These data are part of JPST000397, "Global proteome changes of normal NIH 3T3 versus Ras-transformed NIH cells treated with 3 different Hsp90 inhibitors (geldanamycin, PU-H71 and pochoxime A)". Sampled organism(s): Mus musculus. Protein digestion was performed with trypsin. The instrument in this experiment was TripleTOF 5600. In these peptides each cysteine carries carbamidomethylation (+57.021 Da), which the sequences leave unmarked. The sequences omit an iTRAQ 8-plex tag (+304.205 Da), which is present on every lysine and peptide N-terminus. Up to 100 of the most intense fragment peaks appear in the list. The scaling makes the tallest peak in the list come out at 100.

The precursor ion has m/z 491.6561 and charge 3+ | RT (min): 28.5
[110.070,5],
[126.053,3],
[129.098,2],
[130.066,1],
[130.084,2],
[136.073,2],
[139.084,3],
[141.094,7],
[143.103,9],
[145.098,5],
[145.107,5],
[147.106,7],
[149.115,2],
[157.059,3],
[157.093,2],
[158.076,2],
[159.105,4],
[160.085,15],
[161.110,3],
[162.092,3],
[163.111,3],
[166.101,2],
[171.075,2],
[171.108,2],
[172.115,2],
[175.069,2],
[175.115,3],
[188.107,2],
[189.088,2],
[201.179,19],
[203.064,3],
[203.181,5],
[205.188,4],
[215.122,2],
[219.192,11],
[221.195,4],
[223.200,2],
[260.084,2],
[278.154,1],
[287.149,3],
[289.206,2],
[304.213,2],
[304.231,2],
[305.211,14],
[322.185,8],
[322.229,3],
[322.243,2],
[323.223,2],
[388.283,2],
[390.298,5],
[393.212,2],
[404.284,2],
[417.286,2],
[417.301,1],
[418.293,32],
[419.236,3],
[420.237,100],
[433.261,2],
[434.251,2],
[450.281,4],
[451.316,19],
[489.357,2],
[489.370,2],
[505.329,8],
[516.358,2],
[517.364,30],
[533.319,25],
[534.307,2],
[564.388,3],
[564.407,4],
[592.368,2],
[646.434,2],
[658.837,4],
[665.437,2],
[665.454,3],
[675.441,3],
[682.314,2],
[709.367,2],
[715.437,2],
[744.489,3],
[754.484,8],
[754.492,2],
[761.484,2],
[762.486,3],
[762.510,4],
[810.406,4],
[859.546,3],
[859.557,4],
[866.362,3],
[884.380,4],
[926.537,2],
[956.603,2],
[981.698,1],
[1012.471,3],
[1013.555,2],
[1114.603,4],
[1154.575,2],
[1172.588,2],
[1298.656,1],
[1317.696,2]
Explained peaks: y1+ = 451.316, y2+ = 564.407, y3+ = 665.454, y4+ = 762.510, y5+ = 859.557, y6+ = 956.603, b1+ = 418.293, b2+ = 517.364, y4-H2O+ = 744.489, a1+ = 390.298, a2+ = 489.370, int PPPT = 393.212, tag ion = 305.211
Suggested sequence: IVPPPTLK
How sure: almost certain, 99%
Alternative assignments: none
Chemical formula: C56[13C]14H121N15[15N]2O16
Theoretical neutral mass: 1471.9588 Da
Precursor error: -8.3 ppm
Intensity explained: 23%
Bond coverage: 7 of 7
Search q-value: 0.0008
Source protein: TOX high mobility group box family member 4 (Tox4, Q8BU11)
Location: 493-500
Species: Mus musculus
Measured neutral mass: 1471.946 Da
Residues whose order the peaks leave open: none